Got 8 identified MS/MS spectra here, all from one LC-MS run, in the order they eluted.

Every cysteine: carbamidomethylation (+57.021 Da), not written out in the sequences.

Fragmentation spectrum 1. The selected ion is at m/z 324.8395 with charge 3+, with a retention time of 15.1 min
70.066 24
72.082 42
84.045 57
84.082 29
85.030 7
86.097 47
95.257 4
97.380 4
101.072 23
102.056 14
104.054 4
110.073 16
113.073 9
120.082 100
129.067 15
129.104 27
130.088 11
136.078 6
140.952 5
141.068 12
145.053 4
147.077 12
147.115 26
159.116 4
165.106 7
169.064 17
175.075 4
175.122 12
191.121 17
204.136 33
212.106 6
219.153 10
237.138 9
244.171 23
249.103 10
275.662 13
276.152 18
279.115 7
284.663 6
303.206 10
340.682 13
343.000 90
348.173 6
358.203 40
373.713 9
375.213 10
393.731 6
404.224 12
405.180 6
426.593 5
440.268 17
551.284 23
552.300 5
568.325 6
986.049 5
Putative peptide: EGAFQHVGK (confidence 99%)
Formula: C43H65N13O13; Monoisotopic mass: 971.4825 Da; Intensity explained: 55%; Source protein: Elongation factor 1-gamma (EEF1G, P26641); Protein's organism: Homo sapiens; Residues whose order the peaks leave open: E1-A3
What each peak is:
70.066 24 n/a
72.082 42 Imm-V
84.045 57 Imm-E-H2O
84.082 29 Imm-K-NH3
85.030 7 n/a
86.097 47 n/a
95.257 4 n/a
97.380 4 n/a
101.072 23 Imm-Q
102.056 14 a1
104.054 4 n/a
110.073 16 Imm-H
113.073 9 n/a
120.082 100 Imm-F
129.067 15 int(GA)
129.104 27 y1-H2O
130.088 11 y1-NH3
136.078 6 n/a
140.952 5 n/a
141.068 12 n/a
145.053 4 n/a
147.077 12 n/a
147.115 26 y1
159.116 4 n/a
165.106 7 n/a
169.064 17 b2-H2O
175.075 4 n/a
175.122 12 n/a
191.121 17 n/a
204.136 33 y2
212.106 6 n/a
219.153 10 n/a
237.138 9 int(HV)
244.171 23 n/a
249.103 10 n/a
275.662 13 n/a
276.152 18 y5-NH3^2
279.115 7 n/a
284.663 6 y5^2
303.206 10 y3
340.682 13 n/a
343.000 90 n/a
348.173 6 n/a
358.203 40 y6^2
373.713 9 n/a
375.213 10 n/a
393.731 6 n/a
404.224 12 n/a
405.180 6 b4
426.593 5 n/a
440.268 17 y4
551.284 23 n/a
552.300 5 n/a
568.325 6 y5
986.049 5 n/a

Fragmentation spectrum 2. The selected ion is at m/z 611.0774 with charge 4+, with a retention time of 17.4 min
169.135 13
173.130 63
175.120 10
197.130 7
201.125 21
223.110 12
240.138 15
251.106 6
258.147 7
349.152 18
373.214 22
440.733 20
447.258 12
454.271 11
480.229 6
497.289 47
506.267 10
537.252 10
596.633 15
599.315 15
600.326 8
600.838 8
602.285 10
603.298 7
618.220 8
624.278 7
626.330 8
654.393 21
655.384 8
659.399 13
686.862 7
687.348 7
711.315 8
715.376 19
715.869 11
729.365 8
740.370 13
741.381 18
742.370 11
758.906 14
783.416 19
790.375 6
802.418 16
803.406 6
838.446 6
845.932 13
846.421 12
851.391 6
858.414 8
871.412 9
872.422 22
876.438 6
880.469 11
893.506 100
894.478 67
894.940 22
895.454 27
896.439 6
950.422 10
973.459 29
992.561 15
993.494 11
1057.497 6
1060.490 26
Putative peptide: TVEKPVPSSSGGDAHVPHGSQVIR (confidence 90%)
Formula: C104H169N33O35; Monoisotopic mass: 2440.2459 Da; Intensity explained: 36%; Source protein: Presequence protease, mitochondrial (PITRM1, Q5JRX3); Protein's organism: Homo sapiens; Residues whose order the peaks leave open: T1-V2, E3-V6, G12-D13, A14-H15, P17-H18, G19-I23
What each peak is:
169.135 13 n/a
173.130 63 a2
175.120 10 y1
197.130 7 n/a
201.125 21 b2
223.110 12 n/a
240.138 15 n/a
251.106 6 n/a
258.147 7 n/a
349.152 18 n/a
373.214 22 n/a
440.733 20 n/a
447.258 12 y8^2
454.271 11 int(VEKP)
480.229 6 n/a
497.289 47 n/a
506.267 10 y15^3
537.252 10 n/a
596.633 15 y18^3
599.315 15 n/a
600.326 8 n/a
600.838 8 y11^2
602.285 10 n/a
603.298 7 n/a
618.220 8 n/a
624.278 7 n/a
626.330 8 n/a
654.393 21 b6
655.384 8 n/a
659.399 13 y6
686.862 7 y13^2
687.348 7 n/a
711.315 8 n/a
715.376 19 y14^2
715.869 11 n/a
729.365 8 n/a
740.370 13 n/a
741.381 18 n/a
742.370 11 n/a
758.906 14 y15^2
783.416 19 n/a
790.375 6 n/a
802.418 16 y16^2
803.406 6 n/a
838.446 6 n/a
845.932 13 y17^2
846.421 12 n/a
851.391 6 n/a
858.414 8 n/a
871.412 9 n/a
872.422 22 n/a
876.438 6 n/a
880.469 11 n/a
893.506 100 y8
894.478 67 n/a
894.940 22 n/a
895.454 27 n/a
896.439 6 n/a
950.422 10 n/a
973.459 29 n/a
992.561 15 y9
993.494 11 n/a
1057.497 6 n/a
1060.490 26 n/a

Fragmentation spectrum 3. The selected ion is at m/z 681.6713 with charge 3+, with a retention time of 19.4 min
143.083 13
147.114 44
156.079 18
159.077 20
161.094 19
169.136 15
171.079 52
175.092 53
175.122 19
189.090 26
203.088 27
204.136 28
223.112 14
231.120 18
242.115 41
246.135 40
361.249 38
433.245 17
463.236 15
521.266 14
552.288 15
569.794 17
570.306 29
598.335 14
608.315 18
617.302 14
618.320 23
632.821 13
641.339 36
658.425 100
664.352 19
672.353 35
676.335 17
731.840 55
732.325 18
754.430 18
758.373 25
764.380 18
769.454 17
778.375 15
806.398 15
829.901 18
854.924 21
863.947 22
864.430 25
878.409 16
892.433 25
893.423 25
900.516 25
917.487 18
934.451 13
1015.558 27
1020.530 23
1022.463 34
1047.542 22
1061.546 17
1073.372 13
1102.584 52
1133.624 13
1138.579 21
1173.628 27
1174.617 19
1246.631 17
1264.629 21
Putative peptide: CLTLHNNEGSYLAHTQGK (confidence 90%)
Formula: C86H135N27O29S; Monoisotopic mass: 2041.9640 Da; Intensity explained: 14%; Source protein: Splicing factor 3A subunit 2 (SF3A2, Q15428); Protein's organism: Homo sapiens; Residues whose order the peaks leave open: C1-L4, H5-E8, G9-S10, T15-Q16
What each peak is:
143.083 13 n/a
147.114 44 y1
156.079 18 n/a
159.077 20 n/a
161.094 19 n/a
169.136 15 n/a
171.079 52 n/a
175.092 53 n/a
175.122 19 n/a
189.090 26 n/a
203.088 27 n/a
204.136 28 y2
223.112 14 n/a
231.120 18 n/a
242.115 41 n/a
246.135 40 n/a
361.249 38 n/a
433.245 17 y4
463.236 15 n/a
521.266 14 n/a
552.288 15 n/a
569.794 17 n/a
570.306 29 y5
598.335 14 n/a
608.315 18 n/a
617.302 14 n/a
618.320 23 n/a
632.821 13 n/a
641.339 36 y6
658.425 100 n/a
664.352 19 n/a
672.353 35 n/a
676.335 17 n/a
731.840 55 n/a
732.325 18 n/a
754.430 18 y7
758.373 25 n/a
764.380 18 n/a
769.454 17 n/a
778.375 15 y14^2
806.398 15 n/a
829.901 18 n/a
854.924 21 n/a
863.947 22 n/a
864.430 25 n/a
878.409 16 n/a
892.433 25 n/a
893.423 25 n/a
900.516 25 n/a
917.487 18 y8
934.451 13 n/a
1015.558 27 n/a
1020.530 23 n/a
1022.463 34 n/a
1047.542 22 n/a
1061.546 17 y10
1073.372 13 n/a
1102.584 52 n/a
1133.624 13 n/a
1138.579 21 n/a
1173.628 27 n/a
1174.617 19 n/a
1246.631 17 n/a
1264.629 21 n/a

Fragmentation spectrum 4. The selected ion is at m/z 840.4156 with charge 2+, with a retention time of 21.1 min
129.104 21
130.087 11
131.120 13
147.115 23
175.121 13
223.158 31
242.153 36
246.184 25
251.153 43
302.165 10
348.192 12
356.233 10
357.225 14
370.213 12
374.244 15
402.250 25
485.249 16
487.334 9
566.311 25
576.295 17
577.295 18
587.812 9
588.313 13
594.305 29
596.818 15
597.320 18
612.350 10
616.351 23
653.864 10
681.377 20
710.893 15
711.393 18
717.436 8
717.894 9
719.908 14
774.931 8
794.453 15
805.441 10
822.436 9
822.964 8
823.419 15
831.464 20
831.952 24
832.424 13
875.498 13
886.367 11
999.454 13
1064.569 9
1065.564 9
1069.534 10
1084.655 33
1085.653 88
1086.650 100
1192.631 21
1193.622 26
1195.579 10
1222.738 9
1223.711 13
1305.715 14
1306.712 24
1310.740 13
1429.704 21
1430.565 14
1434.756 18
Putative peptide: HLCSICDLPVHSNK (confidence 90%)
Formula: C70H114N22O22S2; Monoisotopic mass: 1678.7919 Da; Intensity explained: 22%; Source protein: Matrin-3 (MATR3, P43243); Protein's organism: Homo sapiens; Residues whose order the peaks leave open: H1-L2, C3-I5, C6-D7, P9-V10, S12-N13
What each peak is:
129.104 21 y1-H2O
130.087 11 y1-NH3
131.120 13 n/a
147.115 23 y1
175.121 13 n/a
223.158 31 a2
242.153 36 n/a
246.184 25 n/a
251.153 43 b2
302.165 10 n/a
348.192 12 y3
356.233 10 n/a
357.225 14 n/a
370.213 12 n/a
374.244 15 n/a
402.250 25 n/a
485.249 16 y4
487.334 9 n/a
566.311 25 y5-H2O
576.295 17 n/a
577.295 18 n/a
587.812 9 n/a
588.313 13 n/a
594.305 29 n/a
596.818 15 n/a
597.320 18 n/a
612.350 10 n/a
616.351 23 n/a
653.864 10 n/a
681.377 20 y6
710.893 15 n/a
711.393 18 n/a
717.436 8 n/a
717.894 9 n/a
719.908 14 n/a
774.931 8 n/a
794.453 15 y7
805.441 10 n/a
822.436 9 n/a
822.964 8 n/a
823.419 15 n/a
831.464 20 n/a
831.952 24 n/a
832.424 13 n/a
875.498 13 n/a
886.367 11 b7
999.454 13 b8
1064.569 9 n/a
1065.564 9 n/a
1069.534 10 y9
1084.655 33 n/a
1085.653 88 n/a
1086.650 100 n/a
1192.631 21 n/a
1193.622 26 n/a
1195.579 10 b10
1222.738 9 n/a
1223.711 13 n/a
1305.715 14 n/a
1306.712 24 n/a
1310.740 13 n/a
1429.704 21 n/a
1430.565 14 n/a
1434.756 18 n/a

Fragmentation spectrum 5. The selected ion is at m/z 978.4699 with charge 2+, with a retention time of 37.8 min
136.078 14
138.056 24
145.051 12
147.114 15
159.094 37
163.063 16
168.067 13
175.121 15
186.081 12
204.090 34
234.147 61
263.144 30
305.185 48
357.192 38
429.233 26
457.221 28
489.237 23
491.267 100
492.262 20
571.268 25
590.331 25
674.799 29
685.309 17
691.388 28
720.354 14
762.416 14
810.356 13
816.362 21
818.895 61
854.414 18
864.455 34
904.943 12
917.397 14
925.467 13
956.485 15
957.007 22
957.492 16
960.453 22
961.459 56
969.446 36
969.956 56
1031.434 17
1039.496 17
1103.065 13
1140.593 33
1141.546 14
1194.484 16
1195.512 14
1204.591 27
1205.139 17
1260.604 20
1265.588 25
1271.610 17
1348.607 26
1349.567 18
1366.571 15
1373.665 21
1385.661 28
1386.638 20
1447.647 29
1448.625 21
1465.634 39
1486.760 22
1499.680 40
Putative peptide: FTAHNNMTNYATVWASK (confidence 99%)
Formula: C87H126N24O26S; Monoisotopic mass: 1954.8996 Da; Intensity explained: 62%; Source protein: ATP-dependent RNA helicase A (DHX9, Q08211); Protein's organism: Homo sapiens; Residues whose order the peaks leave open: none
What each peak is:
136.078 14 Imm-Y
138.056 24 n/a
145.051 12 n/a
147.114 15 y1
159.094 37 Imm-W
163.063 16 n/a
168.067 13 n/a
175.121 15 n/a
186.081 12 n/a
204.090 34 n/a
234.147 61 y2
263.144 30 n/a
305.185 48 y3
357.192 38 int(VWA)
429.233 26 n/a
457.221 28 b4
489.237 23 n/a
491.267 100 y4
492.262 20 n/a
571.268 25 b5
590.331 25 y5
674.799 29 b12-H2O^2
685.309 17 b6
691.388 28 y6
720.354 14 n/a
762.416 14 y7
810.356 13 y14-NH3^2
816.362 21 b7
818.895 61 y14^2
854.414 18 y15^2
864.455 34 n/a
904.943 12 y16^2
917.397 14 b8
925.467 13 y8
956.485 15 n/a
957.007 22 n/a
957.492 16 n/a
960.453 22 n/a
961.459 56 n/a
969.446 36 parent-H2O^2
969.956 56 parent-NH3^2
1031.434 17 b9
1039.496 17 n/a
1103.065 13 n/a
1140.593 33 y10
1141.546 14 n/a
1194.484 16 b10
1195.512 14 n/a
1204.591 27 n/a
1205.139 17 n/a
1260.604 20 n/a
1265.588 25 n/a
1271.610 17 y11
1348.607 26 b12-H2O
1349.567 18 b12-NH3
1366.571 15 b12
1373.665 21 n/a
1385.661 28 y12
1386.638 20 n/a
1447.647 29 b13-H2O
1448.625 21 b13-NH3
1465.634 39 b13
1486.760 22 n/a
1499.680 40 y13

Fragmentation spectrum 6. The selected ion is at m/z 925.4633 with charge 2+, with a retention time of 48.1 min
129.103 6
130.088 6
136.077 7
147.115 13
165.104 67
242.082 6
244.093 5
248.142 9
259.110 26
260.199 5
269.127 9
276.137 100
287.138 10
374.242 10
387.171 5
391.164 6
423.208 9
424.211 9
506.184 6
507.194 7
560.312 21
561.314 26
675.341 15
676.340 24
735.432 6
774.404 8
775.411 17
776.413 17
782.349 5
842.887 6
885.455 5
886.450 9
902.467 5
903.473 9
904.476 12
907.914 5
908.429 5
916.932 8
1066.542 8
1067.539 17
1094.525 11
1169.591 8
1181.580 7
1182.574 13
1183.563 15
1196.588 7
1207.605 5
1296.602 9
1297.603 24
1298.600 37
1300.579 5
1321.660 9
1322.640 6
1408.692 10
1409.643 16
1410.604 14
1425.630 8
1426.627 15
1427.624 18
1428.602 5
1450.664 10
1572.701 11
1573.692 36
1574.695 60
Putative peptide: GTQIENIDEDFRDGLK (confidence 90%)
Formula: C78H124N22O30; Monoisotopic mass: 1848.8854 Da; Intensity explained: 20%; Source protein: Alpha-actinin-4 (ACTN4, O43707); Protein's organism: Homo sapiens; Residues whose order the peaks leave open: G1-Q3, I4-E5, D8-G14
What each peak is:
129.103 6 y1-H2O
130.088 6 y1-NH3
136.077 7 n/a
147.115 13 y1
165.104 67 n/a
242.082 6 n/a
244.093 5 n/a
248.142 9 n/a
259.110 26 n/a
260.199 5 y2
269.127 9 b3-H2O
276.137 100 n/a
287.138 10 b3
374.242 10 n/a
387.171 5 n/a
391.164 6 n/a
423.208 9 n/a
424.211 9 n/a
506.184 6 n/a
507.194 7 n/a
560.312 21 n/a
561.314 26 n/a
675.341 15 n/a
676.340 24 n/a
735.432 6 n/a
774.404 8 n/a
775.411 17 n/a
776.413 17 n/a
782.349 5 n/a
842.887 6 n/a
885.455 5 n/a
886.450 9 n/a
902.467 5 n/a
903.473 9 n/a
904.476 12 n/a
907.914 5 n/a
908.429 5 n/a
916.932 8 n/a
1066.542 8 n/a
1067.539 17 n/a
1094.525 11 y9
1169.591 8 n/a
1181.580 7 n/a
1182.574 13 n/a
1183.563 15 n/a
1196.588 7 n/a
1207.605 5 y10
1296.602 9 n/a
1297.603 24 n/a
1298.600 37 n/a
1300.579 5 n/a
1321.660 9 y11
1322.640 6 n/a
1408.692 10 n/a
1409.643 16 n/a
1410.604 14 n/a
1425.630 8 n/a
1426.627 15 n/a
1427.624 18 n/a
1428.602 5 n/a
1450.664 10 n/a
1572.701 11 b14-H2O
1573.692 36 b14-NH3
1574.695 60 b14-NH3 M+1

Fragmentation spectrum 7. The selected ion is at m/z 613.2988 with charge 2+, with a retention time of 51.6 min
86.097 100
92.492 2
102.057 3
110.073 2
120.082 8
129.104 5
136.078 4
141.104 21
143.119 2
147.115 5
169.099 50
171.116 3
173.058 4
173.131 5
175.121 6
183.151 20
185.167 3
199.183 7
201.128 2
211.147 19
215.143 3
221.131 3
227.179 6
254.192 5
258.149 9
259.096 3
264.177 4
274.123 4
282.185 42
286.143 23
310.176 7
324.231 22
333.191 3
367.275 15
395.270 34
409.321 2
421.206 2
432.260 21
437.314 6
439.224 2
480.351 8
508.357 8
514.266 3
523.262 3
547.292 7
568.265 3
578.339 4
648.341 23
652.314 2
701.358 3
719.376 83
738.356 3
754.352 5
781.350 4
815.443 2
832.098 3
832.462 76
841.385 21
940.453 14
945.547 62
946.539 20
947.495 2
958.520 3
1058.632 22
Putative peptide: DGLVSWEEYK (confidence 98%)
Formula: C56H80N12O19; Monoisotopic mass: 1224.5663 Da; Intensity explained: 23%; Source protein: Calumenin (CALU, O43852); Protein's organism: Homo sapiens; Residues whose order the peaks leave open: D1-G2
What each peak is:
86.097 100 Imm-L/I
92.492 2 n/a
102.057 3 Imm-E
110.073 2 n/a
120.082 8 n/a
129.104 5 y1-H2O
136.078 4 Imm-Y
141.104 21 n/a
143.119 2 n/a
147.115 5 y1
169.099 50 n/a
171.116 3 n/a
173.058 4 b2
173.131 5 n/a
175.121 6 n/a
183.151 20 n/a
185.167 3 n/a
199.183 7 n/a
201.128 2 n/a
211.147 19 n/a
215.143 3 n/a
221.131 3 n/a
227.179 6 n/a
254.192 5 n/a
258.149 9 a3
259.096 3 n/a
264.177 4 n/a
274.123 4 n/a
282.185 42 n/a
286.143 23 b3
310.176 7 y2
324.231 22 n/a
333.191 3 n/a
367.275 15 n/a
395.270 34 n/a
409.321 2 n/a
421.206 2 n/a
432.260 21 n/a
437.314 6 n/a
439.224 2 y3
480.351 8 n/a
508.357 8 n/a
514.266 3 n/a
523.262 3 n/a
547.292 7 n/a
568.265 3 y4
578.339 4 n/a
648.341 23 n/a
652.314 2 n/a
701.358 3 n/a
719.376 83 n/a
738.356 3 n/a
754.352 5 y5
781.350 4 n/a
815.443 2 n/a
832.098 3 n/a
832.462 76 n/a
841.385 21 y6
940.453 14 y7
945.547 62 n/a
946.539 20 n/a
947.495 2 n/a
958.520 3 n/a
1058.632 22 n/a

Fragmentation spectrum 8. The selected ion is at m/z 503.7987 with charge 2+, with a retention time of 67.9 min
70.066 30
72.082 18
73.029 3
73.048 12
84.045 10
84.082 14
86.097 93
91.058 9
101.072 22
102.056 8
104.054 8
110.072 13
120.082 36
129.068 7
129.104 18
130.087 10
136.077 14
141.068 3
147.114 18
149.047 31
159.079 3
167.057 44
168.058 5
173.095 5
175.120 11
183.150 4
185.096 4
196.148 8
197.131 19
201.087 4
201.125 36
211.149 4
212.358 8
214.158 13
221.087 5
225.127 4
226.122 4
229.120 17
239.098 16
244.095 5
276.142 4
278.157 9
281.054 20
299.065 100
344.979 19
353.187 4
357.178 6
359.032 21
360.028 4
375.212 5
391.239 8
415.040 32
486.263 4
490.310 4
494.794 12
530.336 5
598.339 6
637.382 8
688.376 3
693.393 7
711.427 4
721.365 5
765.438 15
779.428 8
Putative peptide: QIGAFVLMK (confidence 95%)
Formula: C47H79N11O11S; Monoisotopic mass: 1005.5681 Da; Intensity explained: 37%; Source protein: Stress-70 protein, mitochondrial (HSPA9, P38646); Protein's organism: Homo sapiens; Residues whose order the peaks leave open: Q1-I2, G3-A4
What each peak is:
70.066 30 n/a
72.082 18 Imm-V
73.029 3 n/a
73.048 12 n/a
84.045 10 Imm-Q-NH3
84.082 14 Imm-K-NH3
86.097 93 Imm-L/I
91.058 9 n/a
101.072 22 a1
102.056 8 n/a
104.054 8 Imm-M
110.072 13 n/a
120.082 36 Imm-F
129.068 7 n/a
129.104 18 y1-H2O
130.087 10 y1-NH3
136.077 14 n/a
141.068 3 n/a
147.114 18 y1
149.047 31 n/a
159.079 3 n/a
167.057 44 n/a
168.058 5 n/a
173.095 5 n/a
175.120 11 n/a
183.150 4 n/a
185.096 4 n/a
196.148 8 n/a
197.131 19 n/a
201.087 4 n/a
201.125 36 n/a
211.149 4 n/a
212.358 8 n/a
214.158 13 a2
221.087 5 n/a
225.127 4 b2-NH3
226.122 4 n/a
229.120 17 n/a
239.098 16 n/a
244.095 5 n/a
276.142 4 n/a
278.157 9 y2
281.054 20 n/a
299.065 100 n/a
344.979 19 n/a
353.187 4 b4-NH3
357.178 6 n/a
359.032 21 n/a
360.028 4 n/a
375.212 5 n/a
391.239 8 y3
415.040 32 n/a
486.263 4 n/a
490.310 4 y4
494.794 12 parent-H2O^2
530.336 5 n/a
598.339 6 b6-H2O
637.382 8 y5
688.376 3 n/a
693.393 7 n/a
711.427 4 b7-H2O
721.365 5 n/a
765.438 15 y7
779.428 8 n/a

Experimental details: Species of origin: Homo sapiens. Conditions of this sample: strain: HK-2; material: cells. Cleavage enzyme: trypsin. Precursors were fragmented using HCD; instrument: Q Exactive.